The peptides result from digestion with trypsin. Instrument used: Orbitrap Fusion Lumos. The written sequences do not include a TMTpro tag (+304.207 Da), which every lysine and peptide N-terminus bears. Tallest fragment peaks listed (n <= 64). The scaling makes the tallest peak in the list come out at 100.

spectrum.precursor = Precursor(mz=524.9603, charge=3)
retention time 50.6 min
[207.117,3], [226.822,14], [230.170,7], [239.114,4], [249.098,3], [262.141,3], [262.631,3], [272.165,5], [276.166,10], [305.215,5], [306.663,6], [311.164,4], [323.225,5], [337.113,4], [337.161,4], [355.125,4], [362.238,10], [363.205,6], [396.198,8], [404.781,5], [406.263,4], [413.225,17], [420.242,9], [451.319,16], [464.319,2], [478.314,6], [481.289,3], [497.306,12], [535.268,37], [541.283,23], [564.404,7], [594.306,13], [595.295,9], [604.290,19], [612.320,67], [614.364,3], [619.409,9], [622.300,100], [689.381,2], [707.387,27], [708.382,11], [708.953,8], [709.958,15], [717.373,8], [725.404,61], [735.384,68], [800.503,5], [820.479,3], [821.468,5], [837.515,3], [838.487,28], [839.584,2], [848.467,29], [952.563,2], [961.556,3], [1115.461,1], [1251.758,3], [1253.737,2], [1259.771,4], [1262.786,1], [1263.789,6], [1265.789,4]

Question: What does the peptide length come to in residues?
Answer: Length: 11 residues.

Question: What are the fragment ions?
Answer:
mz,ion
207.117,y(3)++
239.114,internal HT
262.141,y(4)-H2O++
262.631,y(4)-NH3++
276.166,y(2)
305.215,intact tag
306.663,y(5)++
337.161,internal AQH
363.205,y(6)++
396.198,y(3)-NH3
413.225,y(3)
420.242,b(1)
535.268,b(2)
541.283,y(4)
594.306,a(3)
595.295,y(5)-NH3
604.290,b(3)-H2O
612.320,y(5)
622.300,b(3)
707.387,y(6)-H2O
708.382,y(6)-NH3
717.373,b(4)-H2O
725.404,y(6)
735.384,b(4)
820.479,y(7)-H2O
821.468,y(7)-NH3
838.487,y(7)
848.467,b(5)
961.556,b(6)

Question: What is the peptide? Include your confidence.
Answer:
#1 DDSILLAQHTR 0.99